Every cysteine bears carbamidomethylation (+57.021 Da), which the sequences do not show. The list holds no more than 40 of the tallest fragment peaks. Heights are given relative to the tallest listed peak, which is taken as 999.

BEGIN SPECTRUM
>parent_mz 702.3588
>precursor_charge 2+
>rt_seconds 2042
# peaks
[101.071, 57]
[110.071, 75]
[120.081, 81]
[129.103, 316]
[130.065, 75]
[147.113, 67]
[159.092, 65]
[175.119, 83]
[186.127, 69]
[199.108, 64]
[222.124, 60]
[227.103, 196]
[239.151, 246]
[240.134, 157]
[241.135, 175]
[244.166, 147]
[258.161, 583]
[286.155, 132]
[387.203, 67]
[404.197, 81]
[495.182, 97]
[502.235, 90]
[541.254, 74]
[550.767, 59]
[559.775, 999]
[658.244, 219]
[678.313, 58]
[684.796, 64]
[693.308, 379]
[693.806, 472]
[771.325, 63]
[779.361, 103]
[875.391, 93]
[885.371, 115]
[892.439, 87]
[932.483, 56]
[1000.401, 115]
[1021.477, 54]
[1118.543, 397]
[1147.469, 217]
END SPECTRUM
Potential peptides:
* WVPEITHHCPK - fairly high, 90%
Molecular formula: C64H94N18O16S
Calculated monoisotopic mass: 1402.6816 Da
Precursor mass error: +15.3 ppm
Backbone bonds with an ion: 9 of 10
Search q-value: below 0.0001
Observed mass: 1402.703 Da
Stretches of unproven order: W1-V2
What each peak is: {"110.071": "imm. H", "129.103": "y(1)-18", "147.113": "y(1)", "159.092": "imm. W", "199.108": "internal PE-28", "227.103": "internal PE", "244.166": "y(2)", "258.161": "a(2)", "286.155": "b(2)", "404.197": "y(3)", "502.235": "y(8)-18^2+", "541.254": "y(4)", "550.767": "y(9)-18^2+", "559.775": "y(9)^2+", "678.313": "y(5)", "779.361": "y(6)", "892.439": "y(7)", "1021.477": "y(8)", "1118.543": "y(9)"}
Likely interfering peptide: QKFDNLYCCR, 2+, precursor 702.31. Ions: y(1) 175.119, y(3) 495.182, y(4) 658.244, y(5) 771.325, y(6) 885.371, y(7) 1000.401, y(8) 1147.469

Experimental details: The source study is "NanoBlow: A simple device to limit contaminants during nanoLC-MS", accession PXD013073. Taxon: Mus musculus. Sample details: material: brain tryptic digest; dose: 100 ng peptide injected. The proteins underwent trypsin digestion. Acquired on Q Exactive with HCD.